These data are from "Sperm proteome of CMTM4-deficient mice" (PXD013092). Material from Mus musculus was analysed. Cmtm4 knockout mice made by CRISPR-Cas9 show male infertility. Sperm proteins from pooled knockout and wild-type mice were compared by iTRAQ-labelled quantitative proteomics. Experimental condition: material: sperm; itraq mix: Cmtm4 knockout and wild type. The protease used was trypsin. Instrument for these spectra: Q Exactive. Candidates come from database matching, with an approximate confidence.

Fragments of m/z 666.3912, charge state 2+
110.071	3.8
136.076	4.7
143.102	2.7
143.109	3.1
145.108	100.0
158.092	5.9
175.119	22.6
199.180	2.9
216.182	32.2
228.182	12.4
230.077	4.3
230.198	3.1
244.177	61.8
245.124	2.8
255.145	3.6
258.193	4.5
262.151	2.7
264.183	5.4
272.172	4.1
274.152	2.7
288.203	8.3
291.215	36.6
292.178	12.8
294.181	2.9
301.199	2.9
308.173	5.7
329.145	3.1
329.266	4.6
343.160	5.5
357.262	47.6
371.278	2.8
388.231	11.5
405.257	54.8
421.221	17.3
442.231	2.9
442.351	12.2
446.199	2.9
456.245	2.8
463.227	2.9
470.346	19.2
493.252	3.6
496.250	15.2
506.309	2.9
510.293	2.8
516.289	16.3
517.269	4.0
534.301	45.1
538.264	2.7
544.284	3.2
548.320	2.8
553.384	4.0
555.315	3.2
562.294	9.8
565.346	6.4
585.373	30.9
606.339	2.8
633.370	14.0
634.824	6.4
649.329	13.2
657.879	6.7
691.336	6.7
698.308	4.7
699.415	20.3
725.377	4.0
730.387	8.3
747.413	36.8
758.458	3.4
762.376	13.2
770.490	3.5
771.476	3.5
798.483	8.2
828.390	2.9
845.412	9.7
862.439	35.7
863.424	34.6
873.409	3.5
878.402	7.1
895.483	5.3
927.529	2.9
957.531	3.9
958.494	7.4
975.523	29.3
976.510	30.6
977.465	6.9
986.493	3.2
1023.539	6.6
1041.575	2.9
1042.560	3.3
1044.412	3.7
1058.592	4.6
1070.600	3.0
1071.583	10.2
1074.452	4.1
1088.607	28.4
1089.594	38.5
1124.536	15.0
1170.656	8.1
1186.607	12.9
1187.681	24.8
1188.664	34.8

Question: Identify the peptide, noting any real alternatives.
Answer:
- [iTRAQ4plex]-VLLDNVENK[iTRAQ4plex] | confident, 99%

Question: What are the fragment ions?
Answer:
291.215	y1
405.257	y2
534.301	y3
633.370	y4
747.413	y5
862.439	y6
975.523	y7
1088.607	y8
244.177	b1
357.262	b2
470.346	b3
585.373	b4
699.415	b5
798.483	b6
927.529	b7
1041.575	b8
388.231	y2-NH3
516.289	y3-H2O
517.269	y3-NH3
730.387	y5-NH3
845.412	y6-NH3
958.494	y7-NH3
1070.600	y8-H2O
1071.583	y8-NH3
216.182	a1
329.266	a2
442.351	a3
770.490	a6
657.879	p-NH3++
230.077	DN internal
329.145	DNV internal
343.160	LDN internal
442.231	LDNV internal
456.245	LLDN internal
145.108	intact tag